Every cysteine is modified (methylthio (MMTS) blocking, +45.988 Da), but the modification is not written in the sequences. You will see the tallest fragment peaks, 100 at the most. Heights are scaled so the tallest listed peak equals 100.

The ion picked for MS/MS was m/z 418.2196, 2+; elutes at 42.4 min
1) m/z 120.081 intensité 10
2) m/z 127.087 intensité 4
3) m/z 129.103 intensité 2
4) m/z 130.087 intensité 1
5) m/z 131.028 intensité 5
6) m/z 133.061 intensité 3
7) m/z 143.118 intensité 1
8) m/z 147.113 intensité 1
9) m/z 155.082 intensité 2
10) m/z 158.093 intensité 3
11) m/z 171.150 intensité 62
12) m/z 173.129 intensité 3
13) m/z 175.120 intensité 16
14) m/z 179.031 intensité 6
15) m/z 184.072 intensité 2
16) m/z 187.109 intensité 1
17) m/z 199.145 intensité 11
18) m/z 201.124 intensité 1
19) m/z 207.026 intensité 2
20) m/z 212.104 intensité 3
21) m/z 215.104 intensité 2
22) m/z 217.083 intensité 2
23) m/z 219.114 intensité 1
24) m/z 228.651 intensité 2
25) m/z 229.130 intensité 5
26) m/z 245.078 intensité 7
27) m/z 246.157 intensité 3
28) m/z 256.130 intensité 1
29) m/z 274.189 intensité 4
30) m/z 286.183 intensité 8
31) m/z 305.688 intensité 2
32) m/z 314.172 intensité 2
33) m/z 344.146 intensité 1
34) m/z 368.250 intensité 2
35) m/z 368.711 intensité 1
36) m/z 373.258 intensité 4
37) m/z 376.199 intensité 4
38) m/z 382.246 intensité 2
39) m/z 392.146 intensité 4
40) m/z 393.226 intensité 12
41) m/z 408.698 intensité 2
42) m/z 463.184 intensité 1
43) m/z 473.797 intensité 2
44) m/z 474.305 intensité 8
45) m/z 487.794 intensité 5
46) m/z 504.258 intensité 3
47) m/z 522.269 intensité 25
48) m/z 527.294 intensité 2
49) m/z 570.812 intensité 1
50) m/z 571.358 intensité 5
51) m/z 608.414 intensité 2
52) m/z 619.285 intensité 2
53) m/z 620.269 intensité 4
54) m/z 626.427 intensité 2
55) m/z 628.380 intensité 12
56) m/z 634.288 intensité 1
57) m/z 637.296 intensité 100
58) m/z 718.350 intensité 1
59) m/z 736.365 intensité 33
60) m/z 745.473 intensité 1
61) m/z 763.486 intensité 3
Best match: VVDEFAR (0.99)
Molecular formula: C37H58N10O12
Error: +1.3 ppm
Matched intensity: 75%
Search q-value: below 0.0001
Observed mass: 834.425 Da
Stretches of unproven order: none
Assigned peaks:
637.296 y5
171.150 a2
736.365 y6
522.269 y4
175.120 y1
393.226 y3
199.145 b2
120.081 imm. F
245.078 internal-DE
229.130 y2-NH3
376.199 y3-NH3
392.146 internal-DEF
620.269 y5-NH3
158.093 y1-NH3
504.258 y4-H2O
246.157 y2
619.285 y5-H2O
215.104 internal-VD
217.083 internal-DE-CO
314.172 b3
219.114 internal-FA
344.146 internal-VDE
187.109 internal-VD-CO
718.350 y6-H2O
463.184 internal-DEFA

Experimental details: Sample from Arabidopsis thaliana. Experimental condition: strain: Col-0; material: seedlings, 7-day-old; extract: streptavidin pull-down of biotinylated proteins, on-bead trypsin digest. Protease: trypsin. Fragmentation by HCD; spectra measured on Orbitrap Exploris 480.